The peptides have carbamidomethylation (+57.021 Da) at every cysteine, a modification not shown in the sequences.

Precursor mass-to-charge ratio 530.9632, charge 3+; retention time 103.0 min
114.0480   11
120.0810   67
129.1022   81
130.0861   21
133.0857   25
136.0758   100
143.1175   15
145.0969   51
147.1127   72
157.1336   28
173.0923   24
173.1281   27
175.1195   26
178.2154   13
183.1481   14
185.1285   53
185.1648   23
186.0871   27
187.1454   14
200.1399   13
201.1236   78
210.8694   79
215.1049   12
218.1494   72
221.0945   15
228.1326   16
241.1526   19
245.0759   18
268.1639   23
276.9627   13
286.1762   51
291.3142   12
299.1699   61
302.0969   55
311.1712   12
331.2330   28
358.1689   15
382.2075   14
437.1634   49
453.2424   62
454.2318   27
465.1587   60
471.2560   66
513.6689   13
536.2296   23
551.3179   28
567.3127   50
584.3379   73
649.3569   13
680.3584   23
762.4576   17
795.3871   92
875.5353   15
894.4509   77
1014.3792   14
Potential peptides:
1) TAIANILVDEGYIAK, 99%
Modifications: none
Elemental formula: C72H119N17O23
Calculated monoisotopic mass: 1589.8665 Da
Precursor error: +0.8 ppm
Explained intensity: 73%
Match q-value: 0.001
Order not shown by the fragments: T1-A2, A4-N5, G11-Y12
Fragment matches: 129.1022 is y1-H2O; 130.0861 is y1-NH3; 136.0758 is immonium Y; 145.0969 is a2; 147.1127 is y1; 157.1336 is internal AI-CO; 173.0923 is b2; 185.1285 is internal AI; 186.0871 is internal AN; 200.1399 is y2-H2O; 201.1236 is y2-NH3; 215.1049 is internal VD; 218.1494 is y2; 221.0945 is internal GY; 228.1326 is internal NI; 245.0759 is internal DE; 268.1639 is b3-H2O; 286.1762 is b3; 299.1699 is internal IAN; 302.0969 is internal DEG; 331.2330 is y3; 453.2424 is b5-H2O; 454.2318 is b5-NH3; 465.1587 is internal DEGY; 471.2560 is b5; 551.3179 is y5; 567.3127 is b6-NH3; 584.3379 is b6; 680.3584 is y6; 795.3871 is y7; 894.4509 is y8

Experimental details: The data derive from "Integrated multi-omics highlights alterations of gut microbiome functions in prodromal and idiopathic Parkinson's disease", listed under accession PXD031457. Experimental condition: organism: human gut metagenome; material: feces. Proteins were proteolysed with trypsin. Data acquired on Q Exactive HF.